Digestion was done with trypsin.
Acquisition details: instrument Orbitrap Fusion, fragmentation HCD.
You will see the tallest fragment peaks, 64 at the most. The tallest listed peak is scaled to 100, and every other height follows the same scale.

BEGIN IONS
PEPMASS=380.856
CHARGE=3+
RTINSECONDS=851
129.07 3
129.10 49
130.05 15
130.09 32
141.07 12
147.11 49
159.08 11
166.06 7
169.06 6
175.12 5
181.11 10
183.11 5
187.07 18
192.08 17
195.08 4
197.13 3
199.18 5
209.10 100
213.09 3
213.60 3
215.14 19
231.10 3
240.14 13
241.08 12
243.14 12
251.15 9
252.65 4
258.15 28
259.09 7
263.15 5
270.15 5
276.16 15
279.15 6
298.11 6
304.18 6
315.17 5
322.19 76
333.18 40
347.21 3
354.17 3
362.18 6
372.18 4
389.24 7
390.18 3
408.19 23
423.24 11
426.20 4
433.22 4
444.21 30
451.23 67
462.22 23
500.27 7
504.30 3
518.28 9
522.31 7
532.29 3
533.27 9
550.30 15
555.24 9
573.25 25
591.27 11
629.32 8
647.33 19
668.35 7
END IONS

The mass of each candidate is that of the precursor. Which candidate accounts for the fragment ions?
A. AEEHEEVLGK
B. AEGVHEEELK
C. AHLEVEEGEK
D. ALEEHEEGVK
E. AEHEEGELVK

C, that is, AHLEVEEGEK. Matching b and y ions: 1 for A, 4 for B, 9 for C, 1 for D and 1 for E.

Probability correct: 99%
Fragment matches: [(129.10, "y1-H2O"), (130.09, "y1-NH3"), (147.11, "y1"), (159.08, "int EG-CO"), (169.06, "int EG-H2O"), (181.11, "a2"), (187.07, "int EG"), (209.10, "b2"), (215.14, "int LE-CO"), (231.10, "int EE-CO"), (241.08, "int EE-H2O"), (243.14, "int LE"), (251.15, "int HL"), (258.15, "y2-H2O"), (259.09, "int EE"), (276.16, "y2"), (304.18, "b3-H2O"), (315.17, "y3-H2O"), (322.19, "b3"), (333.18, "y3"), (423.24, "a4"), (433.22, "b4-H2O"), (444.21, "y4-H2O"), (451.23, "b4"), (462.22, "y4"), (522.31, "a5"), (532.29, "b5-H2O"), (550.30, "b5"), (573.25, "y5-H2O"), (591.27, "y5")]